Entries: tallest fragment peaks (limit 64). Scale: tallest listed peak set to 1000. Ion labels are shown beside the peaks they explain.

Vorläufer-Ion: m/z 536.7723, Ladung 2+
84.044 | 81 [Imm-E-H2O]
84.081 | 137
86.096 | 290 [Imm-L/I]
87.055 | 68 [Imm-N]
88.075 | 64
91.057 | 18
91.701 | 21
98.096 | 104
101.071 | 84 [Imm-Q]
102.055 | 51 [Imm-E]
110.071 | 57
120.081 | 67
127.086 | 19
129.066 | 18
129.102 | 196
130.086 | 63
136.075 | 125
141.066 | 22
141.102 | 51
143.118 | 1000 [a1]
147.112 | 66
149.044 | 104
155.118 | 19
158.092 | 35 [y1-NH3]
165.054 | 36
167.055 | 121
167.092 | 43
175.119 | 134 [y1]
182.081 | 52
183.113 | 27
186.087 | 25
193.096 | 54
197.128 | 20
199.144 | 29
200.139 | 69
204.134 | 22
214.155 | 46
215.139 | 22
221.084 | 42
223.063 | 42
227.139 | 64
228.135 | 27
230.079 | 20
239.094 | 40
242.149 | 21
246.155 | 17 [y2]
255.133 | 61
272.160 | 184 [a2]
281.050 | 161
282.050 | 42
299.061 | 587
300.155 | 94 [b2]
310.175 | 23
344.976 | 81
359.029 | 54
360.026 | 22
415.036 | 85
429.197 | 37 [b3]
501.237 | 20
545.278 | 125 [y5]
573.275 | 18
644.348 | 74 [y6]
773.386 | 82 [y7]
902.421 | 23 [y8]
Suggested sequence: (cam)-LEEVGNQAR (0.75) / something else (0.25)
Precursor neutral mass: 1071.530 Da

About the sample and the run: Digestion protease: trypsin. Ions fragmented via HCD.